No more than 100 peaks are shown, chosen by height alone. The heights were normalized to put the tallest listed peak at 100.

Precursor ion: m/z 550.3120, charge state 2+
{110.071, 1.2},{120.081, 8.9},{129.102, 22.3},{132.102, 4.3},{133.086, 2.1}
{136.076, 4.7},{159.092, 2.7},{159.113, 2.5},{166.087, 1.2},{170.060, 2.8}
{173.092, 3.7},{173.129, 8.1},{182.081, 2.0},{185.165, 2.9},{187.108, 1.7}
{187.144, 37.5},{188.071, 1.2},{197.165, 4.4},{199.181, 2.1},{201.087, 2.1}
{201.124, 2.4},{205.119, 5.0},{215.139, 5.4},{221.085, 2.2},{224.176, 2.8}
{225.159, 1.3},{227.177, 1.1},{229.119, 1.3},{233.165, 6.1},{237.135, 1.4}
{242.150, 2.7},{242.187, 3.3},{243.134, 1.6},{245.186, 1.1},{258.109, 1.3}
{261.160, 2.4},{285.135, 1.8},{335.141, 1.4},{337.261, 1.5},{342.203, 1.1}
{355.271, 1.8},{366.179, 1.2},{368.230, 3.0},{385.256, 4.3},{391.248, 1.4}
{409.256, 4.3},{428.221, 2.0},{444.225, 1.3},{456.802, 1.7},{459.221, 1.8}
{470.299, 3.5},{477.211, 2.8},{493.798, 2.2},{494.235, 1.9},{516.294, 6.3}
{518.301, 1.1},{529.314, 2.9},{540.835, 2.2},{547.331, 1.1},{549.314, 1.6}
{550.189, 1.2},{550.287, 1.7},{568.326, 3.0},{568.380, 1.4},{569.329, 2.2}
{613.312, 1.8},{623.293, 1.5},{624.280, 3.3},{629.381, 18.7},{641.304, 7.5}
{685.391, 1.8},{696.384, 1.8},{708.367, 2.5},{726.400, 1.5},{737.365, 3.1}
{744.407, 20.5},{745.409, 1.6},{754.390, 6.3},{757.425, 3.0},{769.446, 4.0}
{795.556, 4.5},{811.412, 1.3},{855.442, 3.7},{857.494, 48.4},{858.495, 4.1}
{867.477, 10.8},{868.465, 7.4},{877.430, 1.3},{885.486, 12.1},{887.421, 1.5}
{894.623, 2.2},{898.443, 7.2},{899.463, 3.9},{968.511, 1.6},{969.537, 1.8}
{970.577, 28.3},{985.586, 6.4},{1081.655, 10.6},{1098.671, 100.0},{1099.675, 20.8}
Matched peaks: 970.577 y8, 120.081 immonium F, 641.304 b5, 754.390 b6, 132.102 y1, 855.442 b7, 624.280 b5-NH3, 737.365 b6-NH3, 477.211 b4-NH3, 201.124 a2, 428.221 b7++, 494.235 b4, 613.312 a5, 968.511 b8, 623.293 b5-H2O, 229.119 b2, 366.179 b3, 110.071 immonium H, 227.177 y2-H2O, 245.186 y2
Candidate: EVHQFLTLI
Certainty: fairly high
Lower-ranked matches: TLQEVHFLL - very low
Precursor mass error: +1.9 ppm | Bonds covered: 8 of 8 | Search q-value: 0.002 | Observed mass: 1098.609 Da
Likely interfering peptide: KLLDLMPRL (2+, m/z 549.84): 242.187 b2, 355.271 b3, 385.256 y3, 470.299 b4, 516.294 y4, 629.381 y5, 744.407 y6, 857.494 y7

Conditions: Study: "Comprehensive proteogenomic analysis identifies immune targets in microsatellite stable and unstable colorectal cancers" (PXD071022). Source species: Homo sapiens. Sample conditions: material: primary tumor tissue (colon); clinical group: colorectal signet ring cell carcinoma; extract: HLA class I peptides (W6/32 immunoprecipitation). Enzyme: none (no digestion step). Recorded on Orbitrap Ascend.